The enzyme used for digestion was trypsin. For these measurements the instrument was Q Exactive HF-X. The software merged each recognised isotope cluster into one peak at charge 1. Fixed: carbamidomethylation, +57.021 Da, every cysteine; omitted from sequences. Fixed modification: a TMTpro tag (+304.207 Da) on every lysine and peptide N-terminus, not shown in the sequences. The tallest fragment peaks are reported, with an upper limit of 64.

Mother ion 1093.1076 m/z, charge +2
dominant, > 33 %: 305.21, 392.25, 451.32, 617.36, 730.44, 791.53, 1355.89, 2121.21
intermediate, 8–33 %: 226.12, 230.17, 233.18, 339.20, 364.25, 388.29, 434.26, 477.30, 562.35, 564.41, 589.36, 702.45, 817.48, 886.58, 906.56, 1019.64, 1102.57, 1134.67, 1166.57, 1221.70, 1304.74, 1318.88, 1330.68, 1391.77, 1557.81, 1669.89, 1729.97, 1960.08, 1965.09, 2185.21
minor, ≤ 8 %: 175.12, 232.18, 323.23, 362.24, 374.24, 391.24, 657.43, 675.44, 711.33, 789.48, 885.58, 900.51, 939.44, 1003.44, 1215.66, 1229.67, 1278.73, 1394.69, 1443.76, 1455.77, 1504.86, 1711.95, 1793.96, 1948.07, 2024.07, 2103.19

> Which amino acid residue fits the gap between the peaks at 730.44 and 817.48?
The gap comes to 87.04. The residue that fits is serine (S), residue mass 87.03.

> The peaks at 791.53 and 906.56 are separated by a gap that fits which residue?
Taking the difference yields 115.03, in agreement with aspartate (D), residue mass 115.03.

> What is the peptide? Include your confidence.
1. SPQISM[Oxidation]SDIDLNLK	almost certain, 99%

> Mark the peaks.
226.12 [PQ internal], 305.21 [whole tag], 339.20 [PQI internal], 364.25 [a1], 392.25 [b1], 451.32 [y1], 564.41 [y2], 589.36 [a3], 617.36 [b3], 702.45 [a4], 730.44 [b4], 789.48 [a5], 791.53 [y4], 817.48 [b5], 900.51 [b6-CH4SO], 906.56 [y5], 1019.64 [y6], 1102.57 [b8-CH4SO], 1134.67 [y7], 1166.57 [b8], 1215.66 [b9-CH4SO], 1221.70 [y8], 1304.74 [y9-CH4SO], 1330.68 [b10-CH4SO], 1391.77 [y10-CH4SO], 1394.69 [b10], 1443.76 [b11-CH4SO], 1455.77 [y10], 1504.86 [y11-CH4SO], 1557.81 [b12-CH4SO], 1729.97 [y13-CH4SO], 1793.96 [y13], 2185.21 [precursor]